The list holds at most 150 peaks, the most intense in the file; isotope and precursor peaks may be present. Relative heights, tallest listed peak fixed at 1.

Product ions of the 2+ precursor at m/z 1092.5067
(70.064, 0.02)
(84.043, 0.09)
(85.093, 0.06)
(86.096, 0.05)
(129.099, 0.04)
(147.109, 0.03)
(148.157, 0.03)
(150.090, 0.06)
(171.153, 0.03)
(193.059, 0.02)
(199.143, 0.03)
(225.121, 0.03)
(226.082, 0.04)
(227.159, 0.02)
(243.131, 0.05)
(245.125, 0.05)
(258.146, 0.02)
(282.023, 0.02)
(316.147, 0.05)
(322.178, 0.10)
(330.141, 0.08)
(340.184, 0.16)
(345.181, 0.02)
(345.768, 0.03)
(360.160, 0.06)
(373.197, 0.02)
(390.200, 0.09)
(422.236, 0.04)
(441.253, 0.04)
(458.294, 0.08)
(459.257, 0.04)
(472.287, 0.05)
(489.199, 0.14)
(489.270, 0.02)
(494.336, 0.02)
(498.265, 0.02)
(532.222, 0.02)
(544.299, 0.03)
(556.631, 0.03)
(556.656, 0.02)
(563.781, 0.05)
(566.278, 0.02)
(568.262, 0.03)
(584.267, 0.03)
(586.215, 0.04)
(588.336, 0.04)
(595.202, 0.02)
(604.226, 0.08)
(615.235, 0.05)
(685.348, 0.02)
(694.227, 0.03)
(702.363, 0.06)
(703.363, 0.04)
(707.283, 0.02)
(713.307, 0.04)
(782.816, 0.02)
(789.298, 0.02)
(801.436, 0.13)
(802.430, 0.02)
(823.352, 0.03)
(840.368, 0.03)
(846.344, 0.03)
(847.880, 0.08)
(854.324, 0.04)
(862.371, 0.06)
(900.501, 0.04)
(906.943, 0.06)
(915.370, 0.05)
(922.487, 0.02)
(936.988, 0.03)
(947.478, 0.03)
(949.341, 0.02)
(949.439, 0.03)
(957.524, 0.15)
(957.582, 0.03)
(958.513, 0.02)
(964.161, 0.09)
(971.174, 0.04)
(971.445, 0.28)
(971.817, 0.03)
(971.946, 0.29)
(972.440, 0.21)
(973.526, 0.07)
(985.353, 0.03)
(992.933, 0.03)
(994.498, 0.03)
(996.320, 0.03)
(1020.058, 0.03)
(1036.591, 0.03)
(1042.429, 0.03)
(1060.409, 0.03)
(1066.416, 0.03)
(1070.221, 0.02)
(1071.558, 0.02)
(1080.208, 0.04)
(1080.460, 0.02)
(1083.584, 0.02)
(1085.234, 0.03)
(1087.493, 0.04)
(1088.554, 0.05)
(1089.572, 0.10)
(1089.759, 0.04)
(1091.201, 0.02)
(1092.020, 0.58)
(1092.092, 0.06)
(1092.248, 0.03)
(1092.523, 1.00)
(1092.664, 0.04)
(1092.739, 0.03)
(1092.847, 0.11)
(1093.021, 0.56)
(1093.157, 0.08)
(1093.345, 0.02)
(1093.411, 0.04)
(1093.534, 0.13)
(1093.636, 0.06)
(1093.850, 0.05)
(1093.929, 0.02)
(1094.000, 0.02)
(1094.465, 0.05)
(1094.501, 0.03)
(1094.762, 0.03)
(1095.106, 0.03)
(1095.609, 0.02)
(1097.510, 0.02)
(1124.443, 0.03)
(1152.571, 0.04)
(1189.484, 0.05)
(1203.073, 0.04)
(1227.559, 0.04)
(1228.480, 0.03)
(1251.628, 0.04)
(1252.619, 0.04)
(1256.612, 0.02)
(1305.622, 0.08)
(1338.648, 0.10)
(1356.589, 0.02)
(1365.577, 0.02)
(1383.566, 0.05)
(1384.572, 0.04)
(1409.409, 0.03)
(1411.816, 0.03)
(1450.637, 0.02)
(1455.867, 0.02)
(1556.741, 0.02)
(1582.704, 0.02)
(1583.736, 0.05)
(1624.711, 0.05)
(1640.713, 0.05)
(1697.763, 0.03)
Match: ELPFDEDSYMGVVDEPTLK, 99%
Molecular formula: C97H146N20O35S
Intensity explained: 27%
Backbone bonds with an ion: 12 of 18
Protein's organism: Equus caballus
Measured neutral mass: 2182.999 Da
Fragment matches: 458.294: y_4; 702.363: y_6 +DE; 801.436: y_7 +V; 900.501: y_8 +V; 957.524: y_9 +G; 1088.554: y_10 +M; 1251.628: y_11 +Y; 1338.648: y_12 +S; 1582.704: y_14 +ED; 1697.763: y_15 +D; 971.445: y_17 2+ +PF; 243.131: b_2 +EL; 340.184: b_3 +P; 846.344: b_7; 1383.566: b_12; 685.348: y_6-NH3; 840.368: y_15-H2O 2+; 225.121: b_2-H2O; 322.178: b_3-H2O; 584.267: b_5-H2O; 713.307: b_6-H2O; 915.370: b_8-H2O; 1365.577: b_12-H2O; 489.199: internal PFDE; 70.064: P immonium; 84.043: E-H2O immonium; 703.363: y_6 M+1; 971.946: y_17 2+ M+1; 972.440: y_17 2+ M+2; 1384.572: b_12 M+1

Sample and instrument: This sample is of Equus caballus origin. Digestion of the proteins employed trypsin. MS2 fragmentation method: CID.